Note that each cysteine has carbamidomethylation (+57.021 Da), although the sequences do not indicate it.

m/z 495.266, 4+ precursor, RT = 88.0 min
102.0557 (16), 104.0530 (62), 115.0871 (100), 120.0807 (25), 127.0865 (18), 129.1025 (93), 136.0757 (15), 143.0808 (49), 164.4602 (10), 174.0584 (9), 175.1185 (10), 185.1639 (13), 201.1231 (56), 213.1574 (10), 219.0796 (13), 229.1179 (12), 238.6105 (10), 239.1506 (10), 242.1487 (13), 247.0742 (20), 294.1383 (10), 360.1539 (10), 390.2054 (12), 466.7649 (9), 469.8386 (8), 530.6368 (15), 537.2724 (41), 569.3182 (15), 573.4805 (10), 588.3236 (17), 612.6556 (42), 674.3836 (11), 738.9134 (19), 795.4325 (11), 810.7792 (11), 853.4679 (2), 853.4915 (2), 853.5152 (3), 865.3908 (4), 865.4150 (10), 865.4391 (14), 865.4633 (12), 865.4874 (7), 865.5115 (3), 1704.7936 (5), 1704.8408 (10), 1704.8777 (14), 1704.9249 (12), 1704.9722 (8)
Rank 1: AAMDLELQKIAEKFSQR
Reliability: 0.99
Alternative assignments: none
Modified residues: none
Formula: C86H144N24O27S
Intensity explained: 59%
Bond coverage: 9 of 16
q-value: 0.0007
Organism: Mus musculus
Residues the ladder does not order: L7-I10, A11-K13, S15-Q16
Assignments: y1 = 175.12, y3 = 390.21, y4 = 537.27, y7 = 865.46, y11++ = 674.38, y12++ = 738.91, y13+++ = 530.64, y14 = 1704.92, y15+++ = 612.66, b2 = 143.08, a2 = 115.09, internal DL-CO = 201.12, internal MD-CO = 219.08, internal DL = 229.12, internal LQ = 242.15, internal MD = 247.07, imm. E = 102.06, imm. M = 104.05, imm. F = 120.08

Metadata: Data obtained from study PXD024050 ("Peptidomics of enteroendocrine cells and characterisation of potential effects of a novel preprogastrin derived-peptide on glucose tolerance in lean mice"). The sample material stems from Mus musculus. Protease treatment was omitted before the peptides were measured. The instrument used was Q Exactive.